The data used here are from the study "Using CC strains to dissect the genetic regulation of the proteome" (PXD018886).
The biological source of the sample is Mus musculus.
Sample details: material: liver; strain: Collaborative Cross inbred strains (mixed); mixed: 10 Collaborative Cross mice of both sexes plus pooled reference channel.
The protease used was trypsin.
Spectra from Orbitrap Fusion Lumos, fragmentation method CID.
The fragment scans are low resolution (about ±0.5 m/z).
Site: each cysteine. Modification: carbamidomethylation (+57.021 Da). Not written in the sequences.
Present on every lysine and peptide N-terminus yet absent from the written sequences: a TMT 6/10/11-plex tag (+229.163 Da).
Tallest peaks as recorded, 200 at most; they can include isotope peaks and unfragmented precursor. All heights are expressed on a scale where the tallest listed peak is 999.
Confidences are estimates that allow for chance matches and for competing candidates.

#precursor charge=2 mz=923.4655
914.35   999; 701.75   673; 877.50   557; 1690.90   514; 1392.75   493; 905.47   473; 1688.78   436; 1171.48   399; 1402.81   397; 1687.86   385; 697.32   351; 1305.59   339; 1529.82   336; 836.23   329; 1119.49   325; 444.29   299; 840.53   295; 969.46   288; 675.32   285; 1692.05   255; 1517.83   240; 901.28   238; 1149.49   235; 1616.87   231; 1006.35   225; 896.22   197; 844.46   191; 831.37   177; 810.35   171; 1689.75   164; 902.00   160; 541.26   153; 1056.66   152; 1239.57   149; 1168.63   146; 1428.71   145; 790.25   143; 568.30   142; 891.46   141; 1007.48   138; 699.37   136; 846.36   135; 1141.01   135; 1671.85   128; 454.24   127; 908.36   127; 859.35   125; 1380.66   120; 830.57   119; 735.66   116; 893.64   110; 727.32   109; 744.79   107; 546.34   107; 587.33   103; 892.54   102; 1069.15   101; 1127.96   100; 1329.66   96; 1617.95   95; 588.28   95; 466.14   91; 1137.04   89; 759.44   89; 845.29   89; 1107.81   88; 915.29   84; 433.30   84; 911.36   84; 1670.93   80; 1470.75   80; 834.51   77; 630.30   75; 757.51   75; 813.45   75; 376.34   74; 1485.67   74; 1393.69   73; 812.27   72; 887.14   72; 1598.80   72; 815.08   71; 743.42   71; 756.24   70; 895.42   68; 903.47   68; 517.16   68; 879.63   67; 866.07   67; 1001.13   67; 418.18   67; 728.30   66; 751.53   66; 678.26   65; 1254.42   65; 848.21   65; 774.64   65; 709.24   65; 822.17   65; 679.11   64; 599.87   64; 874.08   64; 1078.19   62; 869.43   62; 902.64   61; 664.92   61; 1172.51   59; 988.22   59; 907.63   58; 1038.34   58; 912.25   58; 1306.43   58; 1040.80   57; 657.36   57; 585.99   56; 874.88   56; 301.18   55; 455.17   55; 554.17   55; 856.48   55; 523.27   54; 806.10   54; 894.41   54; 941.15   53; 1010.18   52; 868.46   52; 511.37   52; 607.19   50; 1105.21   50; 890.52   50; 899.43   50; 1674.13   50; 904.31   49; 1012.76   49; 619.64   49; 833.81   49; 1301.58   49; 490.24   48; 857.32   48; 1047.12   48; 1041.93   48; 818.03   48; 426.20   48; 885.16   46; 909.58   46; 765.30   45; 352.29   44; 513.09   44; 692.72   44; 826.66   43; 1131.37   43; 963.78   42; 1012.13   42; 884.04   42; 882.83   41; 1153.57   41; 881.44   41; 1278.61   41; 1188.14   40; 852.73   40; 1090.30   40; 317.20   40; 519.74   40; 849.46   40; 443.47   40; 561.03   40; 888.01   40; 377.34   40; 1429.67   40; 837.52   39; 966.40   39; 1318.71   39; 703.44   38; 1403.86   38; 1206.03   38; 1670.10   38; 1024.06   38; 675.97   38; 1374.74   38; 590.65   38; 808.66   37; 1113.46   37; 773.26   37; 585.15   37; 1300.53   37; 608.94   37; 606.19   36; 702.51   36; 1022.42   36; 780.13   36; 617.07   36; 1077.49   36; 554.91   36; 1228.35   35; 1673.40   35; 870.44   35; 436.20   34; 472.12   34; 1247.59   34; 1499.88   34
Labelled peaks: 418.18 y3 +GWR | 517.16 y4 +V | 630.30 y5 +I | 790.25 y6 +C | 877.50 y7 +S | 1006.35 y8 +E | 1119.49 y9 +L | 1305.59 y10 +W | 1392.75 y11 +S | 697.32 y11 2+ | 1529.82 y12 +H | 317.20 b1 +S | 454.24 b2 +H | 541.26 b3 +S | 727.32 b4 +W | 840.53 b5 +L | 969.46 b6 +E | 1056.66 b7 +S | 1329.66 b9 +CI | 1428.71 b10 +V | 1485.67 b11 +G | 1671.85 b12 +W | 859.35 y7-H2O | 1374.74 y11-H2O | 436.20 b2-H2O | 523.27 b3-H2O | 426.20 a2 | 699.37 a4 | 914.35 prec-H2O 2+ | 728.30 b4 iso1 | 1007.48 y8 iso1 | 1306.43 y10 iso1 | 1393.69 y11 iso1 | 1429.67 b10 iso1
Interpretation: SHSWLESCIVGWR (near certain, 99%)
Molecular formula: C80[13C]4H125N22[15N]O22S
Theoretical neutral mass: 1844.9195 Da
Explained intensity: 29%
From protein: Mannose-1-phosphate guanylyltransferase catalytic subunit beta (Gmppb, Q8BTZ7)
Location: 299-311
Species: Mus musculus
Observed mass: 1844.916 Da
Residues whose order the peaks leave open: none